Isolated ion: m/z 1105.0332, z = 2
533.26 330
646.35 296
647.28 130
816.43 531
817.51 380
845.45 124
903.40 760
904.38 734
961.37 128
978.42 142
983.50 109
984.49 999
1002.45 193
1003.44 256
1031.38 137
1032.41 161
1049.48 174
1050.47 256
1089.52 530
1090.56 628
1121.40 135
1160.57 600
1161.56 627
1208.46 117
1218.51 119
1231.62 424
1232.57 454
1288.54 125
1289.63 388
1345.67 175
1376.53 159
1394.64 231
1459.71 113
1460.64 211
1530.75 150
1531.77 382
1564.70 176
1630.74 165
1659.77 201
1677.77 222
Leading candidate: SYDDVVADLAASVSGLLGDDAR
P(correct): 90%
Modifications: none
Molecular formula: C93H149N25O37
Mass error: -1.3 ppm
From protein: Aldehyde dehydrogenase, PaaZ (KY5_4116c, A0A291QCD0)
Observed mass: 2208.052 Da
Identified fragments: 533.26 y5 | 646.35 y6 | 816.43 y8 | 903.40 y9 | 1002.45 y10 | 1089.52 y11 | 1160.57 y12 | 1231.62 y13 | 1459.71 y15 | 1530.75 y16 | 978.42 b9 | 1049.48 b10 | 984.49 y10-H2O | 961.37 b9-NH3 | 1031.38 b10-H2O | 1032.41 b10-NH3 | 1288.54 b13-H2O | 647.28 y6 isotope

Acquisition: The sample comes from Streptomyces formicae. The sample: material: whole-cell biomass; medium: SFM agar; time: 5 days growth. Proteolytic enzyme: trypsin. The instrument in this experiment was Orbitrap Eclipse; ions were fragmented by CID. The fragment scans are low resolution (about ±0.5 m/z).